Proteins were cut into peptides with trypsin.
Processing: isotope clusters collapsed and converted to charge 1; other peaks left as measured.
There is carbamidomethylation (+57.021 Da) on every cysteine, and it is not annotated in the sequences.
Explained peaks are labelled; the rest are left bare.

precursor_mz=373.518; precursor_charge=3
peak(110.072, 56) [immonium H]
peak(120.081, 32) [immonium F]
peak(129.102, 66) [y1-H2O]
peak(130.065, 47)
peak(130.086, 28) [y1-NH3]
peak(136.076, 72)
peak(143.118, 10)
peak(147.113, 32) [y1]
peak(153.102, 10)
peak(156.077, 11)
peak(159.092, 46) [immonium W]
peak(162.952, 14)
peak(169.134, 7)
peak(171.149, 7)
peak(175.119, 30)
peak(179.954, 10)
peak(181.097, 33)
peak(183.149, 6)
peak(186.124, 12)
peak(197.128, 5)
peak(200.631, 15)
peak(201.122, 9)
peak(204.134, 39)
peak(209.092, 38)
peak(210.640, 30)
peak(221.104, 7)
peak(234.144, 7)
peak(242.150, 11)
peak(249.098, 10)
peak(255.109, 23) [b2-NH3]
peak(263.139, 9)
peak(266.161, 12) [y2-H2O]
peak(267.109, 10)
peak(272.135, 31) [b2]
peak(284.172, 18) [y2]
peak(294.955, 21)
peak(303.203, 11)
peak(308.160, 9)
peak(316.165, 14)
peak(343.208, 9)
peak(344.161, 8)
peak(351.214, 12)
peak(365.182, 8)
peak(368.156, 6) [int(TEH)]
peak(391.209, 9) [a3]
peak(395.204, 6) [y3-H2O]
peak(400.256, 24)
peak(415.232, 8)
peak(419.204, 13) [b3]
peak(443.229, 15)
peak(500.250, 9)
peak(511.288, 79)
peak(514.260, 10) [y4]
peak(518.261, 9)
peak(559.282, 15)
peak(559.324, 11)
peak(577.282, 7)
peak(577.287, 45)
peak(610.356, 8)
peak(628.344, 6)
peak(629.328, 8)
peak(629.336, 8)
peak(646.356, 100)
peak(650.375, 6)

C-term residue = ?
It is lysine (K).

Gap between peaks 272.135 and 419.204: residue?
The residue matching the gap of 147.069 is phenylalanine (F), residue mass 147.068.

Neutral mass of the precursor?
1117.532 Da, which is the difference m/z − 1.00728 multiplied by 3.

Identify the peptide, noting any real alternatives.
DRFWTEHK, secure, 99%

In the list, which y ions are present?
y1, y2 and y4.

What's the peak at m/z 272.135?
That's b2 at m/z 272.135, in other words the first 2 residues (DR), charge 1+.

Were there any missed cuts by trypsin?
1; cleavage was missed after R2.

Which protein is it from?
tRNA(His) guanylyltransferase (LOC118273200, A0A9R0EMZ7, Spodoptera frugiperda), residues 262 to 269; the same sequence is also encoded elsewhere (other genes: 1).